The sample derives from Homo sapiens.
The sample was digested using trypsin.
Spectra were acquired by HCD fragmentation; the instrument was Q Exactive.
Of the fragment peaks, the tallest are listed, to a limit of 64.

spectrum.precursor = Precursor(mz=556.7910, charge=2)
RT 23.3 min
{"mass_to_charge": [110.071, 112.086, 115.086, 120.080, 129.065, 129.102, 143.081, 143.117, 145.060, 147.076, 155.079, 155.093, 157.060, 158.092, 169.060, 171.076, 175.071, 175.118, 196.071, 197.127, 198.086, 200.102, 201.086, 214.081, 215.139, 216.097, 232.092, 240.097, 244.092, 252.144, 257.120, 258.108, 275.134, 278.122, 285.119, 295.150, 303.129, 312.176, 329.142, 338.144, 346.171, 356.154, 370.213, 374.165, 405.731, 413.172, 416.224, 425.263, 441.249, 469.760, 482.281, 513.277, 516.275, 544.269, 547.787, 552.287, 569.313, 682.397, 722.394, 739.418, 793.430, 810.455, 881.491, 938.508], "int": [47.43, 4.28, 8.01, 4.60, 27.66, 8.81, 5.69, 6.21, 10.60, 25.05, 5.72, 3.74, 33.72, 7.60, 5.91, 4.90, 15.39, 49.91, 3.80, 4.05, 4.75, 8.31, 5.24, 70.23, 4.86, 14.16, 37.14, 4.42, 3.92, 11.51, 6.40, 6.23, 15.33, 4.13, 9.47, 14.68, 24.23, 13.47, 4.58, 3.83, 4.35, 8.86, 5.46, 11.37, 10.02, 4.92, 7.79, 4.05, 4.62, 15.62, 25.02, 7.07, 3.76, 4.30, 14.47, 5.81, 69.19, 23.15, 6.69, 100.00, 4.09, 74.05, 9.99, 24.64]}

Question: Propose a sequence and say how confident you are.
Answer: SSGAAGLSGLHR (99%)

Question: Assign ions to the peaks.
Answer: {"imm H": 110.071, "imm R-NH3": 112.086, "internal AA-CO": 115.086, "internal GA": 129.065, "internal AA": 143.081, "internal SG": 145.060, "a2": 147.076, "b2-H2O": 157.060, "y1-NH3": 158.092, "b2": 175.071, "y1": 175.118, "internal SGA-H2O": 198.086, "internal GAA": 200.102, "b3-H2O": 214.081, "internal SGA": 216.097, "b3": 232.092, "a4": 275.134, "b4-H2O": 285.119, "y2-NH3": 295.150, "b4": 303.129, "y2": 312.176, "a5": 346.171, "b5-H2O": 356.154, "y7^2+": 370.213, "b5": 374.165, "y8^2+": 405.731, "b6-H2O": 413.172, "y3": 425.263, "y9^2+": 441.249, "y10^2+": 469.760, "y4": 482.281, "y11^2+": 513.277, "a7": 516.275, "b7": 544.269, "precursor-H2O^2+": 547.787, "y5-NH3": 552.287, "y5": 569.313, "y6": 682.397, "y7-NH3": 722.394, "y7": 739.418, "y8-NH3": 793.430, "y8": 810.455, "y9": 881.491, "y10": 938.508}

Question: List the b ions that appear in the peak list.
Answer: b2, b3, b4, b5 and b7.

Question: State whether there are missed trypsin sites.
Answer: Zero missed sites.

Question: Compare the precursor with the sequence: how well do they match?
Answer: The calculated m/z is 556.7940, so the error is -5.4 ppm.

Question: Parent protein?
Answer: Protein polybromo-1 (PBRM1, Q86U86), residues 934 to 945.